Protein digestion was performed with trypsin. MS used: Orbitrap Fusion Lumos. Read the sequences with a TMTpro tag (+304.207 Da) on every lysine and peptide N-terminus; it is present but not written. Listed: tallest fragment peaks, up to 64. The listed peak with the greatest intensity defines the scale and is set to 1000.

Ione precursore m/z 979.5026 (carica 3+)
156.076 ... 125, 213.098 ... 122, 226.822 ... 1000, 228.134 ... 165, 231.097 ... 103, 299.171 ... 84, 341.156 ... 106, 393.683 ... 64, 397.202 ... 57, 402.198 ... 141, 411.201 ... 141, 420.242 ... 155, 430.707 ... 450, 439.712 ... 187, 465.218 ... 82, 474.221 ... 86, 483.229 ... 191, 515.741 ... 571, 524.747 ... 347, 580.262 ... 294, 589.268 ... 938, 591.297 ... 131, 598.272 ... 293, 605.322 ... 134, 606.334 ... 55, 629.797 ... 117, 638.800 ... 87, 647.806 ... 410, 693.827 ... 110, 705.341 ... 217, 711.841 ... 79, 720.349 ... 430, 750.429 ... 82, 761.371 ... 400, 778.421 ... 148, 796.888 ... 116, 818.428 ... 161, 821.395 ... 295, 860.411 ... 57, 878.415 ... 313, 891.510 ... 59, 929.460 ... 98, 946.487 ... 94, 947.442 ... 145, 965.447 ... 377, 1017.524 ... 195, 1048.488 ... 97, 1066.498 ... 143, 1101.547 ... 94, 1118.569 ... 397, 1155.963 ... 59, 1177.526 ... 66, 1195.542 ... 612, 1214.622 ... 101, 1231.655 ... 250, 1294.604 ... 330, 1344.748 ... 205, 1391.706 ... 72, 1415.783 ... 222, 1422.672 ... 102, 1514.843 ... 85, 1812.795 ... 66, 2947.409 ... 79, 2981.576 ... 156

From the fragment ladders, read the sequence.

With a charge of 3+, the precursor at m/z 979.5026 amounts to 2935.486 Da as a neutral molecule.

y series (read from the C-terminus; start 19.018, water plus a proton):
y1 156.076: +137.058 = H
y2 213.098: +57.022 = G
y3 341.156: +128.058 = Q
y5 591.297: +250.141 = a mass that would fit H + L/I
y6 705.341: +114.044 = N
y7 818.428: +113.087 = L/I
y8 946.487: +128.059 = Q
y9 1017.524: +71.037 = A
y10 1118.569: +101.045 = T
y11 1231.655: +113.086 = L/I
y12 1344.748: +113.093 = L/I
y13 1415.783: +71.035 = A
y14 1514.843: +99.060 = V
From the end of the y ladder to the whole peptide (MH+): 1421.65 = a gap of unknown composition

b series, read from the N-terminus, beginning at a proton (1.007):
b1 420.242: +419.235 = D with the terminal +304.21
b3 605.322: +185.080 = a mass that would fit A + N, or G + Q
b4 720.349: +115.027 = D
b5 821.395: +101.046 = T
b6 878.415: +57.020 = G
b7 965.447: +87.032 = S
b8 1066.498: +101.051 = T
b9 1195.542: +129.044 = E
b10 1294.604: +99.062 = V
b11 1422.672: +128.068 = Q

Result: D(185.080 Da)DTGSTEVQVALLTAQLN(250.141 Da)QGH, incomplete where a mass is shown. Mass does not tell L from I, so L stands for either.

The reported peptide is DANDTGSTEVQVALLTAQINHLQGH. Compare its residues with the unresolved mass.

185.080 Da is AN, whose residues add up to 185.080.
250.141 Da is HL, whose residues add up to 250.143.
Whole peptide: calculated 2935.496 Da, measured 2935.486.

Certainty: 99%
Fragment assignments: 156.076 [y1] | 213.098 [y2] | 228.134 [int(VQ)] | 231.097 [int(TE)] | 299.171 [int(QVA)] | 341.156 [y3] | 420.242 [b1] | 591.297 [y5] | 605.322 [b3] | 705.341 [y6] | 720.349 [b4] | 818.428 [y7] | 821.395 [b5] | 860.411 [b6-H2O] | 878.415 [b6] | 929.460 [y8-NH3] | 946.487 [y8] | 947.442 [b7-H2O] | 965.447 [b7] | 1017.524 [y9] | 1048.488 [b8-H2O] | 1066.498 [b8] | 1101.547 [y10-NH3] | 1118.569 [y10] | 1177.526 [b9-H2O] | 1195.542 [b9] | 1214.622 [y11-NH3] | 1231.655 [y11] | 1294.604 [b10] | 1344.748 [y12] | 1415.783 [y13] | 1422.672 [b11] | 1514.843 [y14]